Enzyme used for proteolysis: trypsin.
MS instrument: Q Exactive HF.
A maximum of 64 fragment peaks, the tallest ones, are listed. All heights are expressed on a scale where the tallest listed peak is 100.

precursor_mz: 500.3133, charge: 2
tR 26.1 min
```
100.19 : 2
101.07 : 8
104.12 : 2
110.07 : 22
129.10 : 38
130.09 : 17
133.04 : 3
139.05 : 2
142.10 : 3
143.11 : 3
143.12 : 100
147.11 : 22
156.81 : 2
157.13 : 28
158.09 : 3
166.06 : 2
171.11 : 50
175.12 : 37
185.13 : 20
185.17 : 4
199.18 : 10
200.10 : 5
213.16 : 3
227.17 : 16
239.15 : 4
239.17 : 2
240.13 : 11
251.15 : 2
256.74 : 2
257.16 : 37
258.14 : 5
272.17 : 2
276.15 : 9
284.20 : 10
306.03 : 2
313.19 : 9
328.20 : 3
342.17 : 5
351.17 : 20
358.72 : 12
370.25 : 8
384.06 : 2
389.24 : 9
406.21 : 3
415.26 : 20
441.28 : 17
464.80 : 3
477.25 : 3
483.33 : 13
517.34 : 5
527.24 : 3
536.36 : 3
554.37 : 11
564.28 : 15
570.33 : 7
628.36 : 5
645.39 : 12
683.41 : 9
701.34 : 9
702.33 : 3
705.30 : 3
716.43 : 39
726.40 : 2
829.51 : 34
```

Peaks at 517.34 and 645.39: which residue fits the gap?
That is a gap of 128.05, so it matches glutamine (Q) (residue mass 128.06).

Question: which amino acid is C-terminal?
The residue is lysine (K).

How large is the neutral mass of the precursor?
That works out to 998.612 Da: (m/z − 1.00728) × 2.

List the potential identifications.
AVLAQKIEK
Est. probability: 99%

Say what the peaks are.
101.07 is Q immonium; 129.10 is y1-H2O; 130.09 is y1-NH3; 143.12 is a2; 147.11 is y1; 171.11 is b2; 185.17 is internal-VL-CO; 200.10 is internal-AQ; 213.16 is internal-VL; 257.16 is internal-QK; 258.14 is y2-H2O; 276.15 is y2; 284.20 is b3; 313.19 is internal-LAQ; 328.20 is internal-AQK; 358.72 is y6++; 370.25 is internal-QKI; 389.24 is y3; 415.26 is y7++; 441.28 is internal-LAQK; 464.80 is y8++; 517.34 is y4; 628.36 is y5-NH3; 645.39 is y5; 716.43 is y6; 829.51 is y7
Another precursor seems to contribute: ALIHSAC(+57.02)VK [z=2] - 185.13 is b2; 406.21 is y3; 477.25 is y4; 564.28 is y5; 701.34 is y6